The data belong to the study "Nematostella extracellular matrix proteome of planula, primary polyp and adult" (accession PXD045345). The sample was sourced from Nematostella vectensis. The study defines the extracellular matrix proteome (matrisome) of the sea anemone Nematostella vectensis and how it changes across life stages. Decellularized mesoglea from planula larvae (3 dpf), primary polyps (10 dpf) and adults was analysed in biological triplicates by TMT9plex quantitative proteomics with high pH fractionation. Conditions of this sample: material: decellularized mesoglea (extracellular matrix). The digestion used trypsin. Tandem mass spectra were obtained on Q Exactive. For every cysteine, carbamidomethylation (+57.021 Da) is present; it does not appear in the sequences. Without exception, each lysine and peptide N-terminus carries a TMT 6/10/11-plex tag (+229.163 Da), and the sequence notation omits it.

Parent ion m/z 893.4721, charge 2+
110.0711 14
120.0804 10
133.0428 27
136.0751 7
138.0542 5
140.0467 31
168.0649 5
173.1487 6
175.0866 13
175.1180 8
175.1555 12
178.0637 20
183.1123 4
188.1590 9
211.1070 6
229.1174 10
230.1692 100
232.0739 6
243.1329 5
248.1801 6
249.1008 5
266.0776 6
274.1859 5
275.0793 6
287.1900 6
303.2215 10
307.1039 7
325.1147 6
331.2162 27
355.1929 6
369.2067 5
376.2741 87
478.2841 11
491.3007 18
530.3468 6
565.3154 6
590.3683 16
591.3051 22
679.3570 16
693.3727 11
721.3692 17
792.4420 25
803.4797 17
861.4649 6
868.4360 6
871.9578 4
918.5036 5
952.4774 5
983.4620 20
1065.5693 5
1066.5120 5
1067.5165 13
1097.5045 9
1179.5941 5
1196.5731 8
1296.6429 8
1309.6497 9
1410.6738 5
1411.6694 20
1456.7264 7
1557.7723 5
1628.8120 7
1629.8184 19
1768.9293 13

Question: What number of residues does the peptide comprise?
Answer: Its length is 11 residues.

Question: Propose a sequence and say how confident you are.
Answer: TFNEFDNVVDK - secure

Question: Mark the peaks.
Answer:
120.0804  imm(F)
230.1692  intact tag
303.2215  a1
331.2162  b1
376.2741  y1
478.2841  b2
491.3007  y2
590.3683  y3
693.3727  a4
721.3692  b4
803.4797  y5
868.4360  b5
918.5036  y6
983.4620  b6
1065.5693  y7
1097.5045  b7
1196.5731  b8
1410.6738  b10

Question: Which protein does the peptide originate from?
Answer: Prominin-like protein (NEMVEDRAFT_v1g209704, A7SBH1), residues 205 to 215.

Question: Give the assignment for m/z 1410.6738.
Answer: The annotation at m/z 1410.6738 is b10, which stands for the first 10 residues (TFNEFDNVVD), charge 1+.

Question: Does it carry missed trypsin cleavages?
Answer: Missed cleavages: none.

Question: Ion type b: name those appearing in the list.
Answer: b1, b2, b4, b5, b6, b7, b8 and b10.